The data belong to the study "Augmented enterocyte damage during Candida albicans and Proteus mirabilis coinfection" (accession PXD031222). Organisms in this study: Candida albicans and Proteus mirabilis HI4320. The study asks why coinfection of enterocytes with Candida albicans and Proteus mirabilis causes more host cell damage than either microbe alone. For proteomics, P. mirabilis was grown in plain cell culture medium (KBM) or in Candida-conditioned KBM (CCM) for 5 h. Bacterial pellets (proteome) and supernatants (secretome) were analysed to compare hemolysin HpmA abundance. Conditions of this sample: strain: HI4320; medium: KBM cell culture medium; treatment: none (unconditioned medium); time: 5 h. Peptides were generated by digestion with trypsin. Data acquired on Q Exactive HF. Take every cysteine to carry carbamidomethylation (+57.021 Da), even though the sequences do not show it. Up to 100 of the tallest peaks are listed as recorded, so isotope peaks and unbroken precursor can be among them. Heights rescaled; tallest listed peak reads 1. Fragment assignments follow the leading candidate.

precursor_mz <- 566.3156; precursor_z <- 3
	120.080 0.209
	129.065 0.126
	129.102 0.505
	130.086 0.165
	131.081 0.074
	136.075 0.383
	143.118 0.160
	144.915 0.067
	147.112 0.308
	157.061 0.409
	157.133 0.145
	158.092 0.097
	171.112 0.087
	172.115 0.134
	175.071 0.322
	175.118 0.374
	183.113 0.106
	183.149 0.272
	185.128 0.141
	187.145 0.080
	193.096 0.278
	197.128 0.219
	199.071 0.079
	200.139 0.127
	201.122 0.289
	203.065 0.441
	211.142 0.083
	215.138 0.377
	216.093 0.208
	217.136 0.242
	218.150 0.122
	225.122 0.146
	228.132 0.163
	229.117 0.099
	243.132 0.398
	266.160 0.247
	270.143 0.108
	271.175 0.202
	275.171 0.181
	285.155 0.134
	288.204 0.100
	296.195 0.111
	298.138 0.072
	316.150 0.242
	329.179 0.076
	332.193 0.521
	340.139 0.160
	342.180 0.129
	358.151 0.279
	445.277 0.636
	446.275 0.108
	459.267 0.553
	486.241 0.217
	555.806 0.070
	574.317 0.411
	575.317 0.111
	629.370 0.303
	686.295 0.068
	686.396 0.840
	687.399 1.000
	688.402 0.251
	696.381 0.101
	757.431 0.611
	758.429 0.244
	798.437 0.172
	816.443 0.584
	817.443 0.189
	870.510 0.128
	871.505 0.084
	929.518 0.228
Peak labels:
175.118,y1 +R
288.204,y2 +I
459.267,y4 +GN
629.370,y6 +GI
686.396,y7 +G
757.431,y8 +A
870.510,y9 +L
358.151,b3 +GYH
486.241,b4 +K
696.381,b6 +PI
158.092,y1-NH3
271.175,y2-NH3
340.139,b3-H2O
193.096,a2
228.132,int GGI
285.155,int IGN
136.075,imm. Y
758.429,y8 iso1
Candidates, best first:
1. GYHKPIMLAGGIGNIR	99%
Explained intensity: 31%
Backbone bonds with an ion: 10 of 15
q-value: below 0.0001
Source protein: Phosphoribosylformylglycinamidine synthase (purL, B4EZW3)
Protein positions: 405-420
Observed mass: 1695.925 Da
Order taken from the database: G1-H3, P5-I6, G11-I12, G13-N14
Another precursor seems to contribute: SDLELELGGAK (2+), giving y1 147.112, b2 203.065, y2 218.150, y3 275.171, b3 316.150, y4 332.193, y5 445.277, y6 574.317, y7 687.399, y8 816.443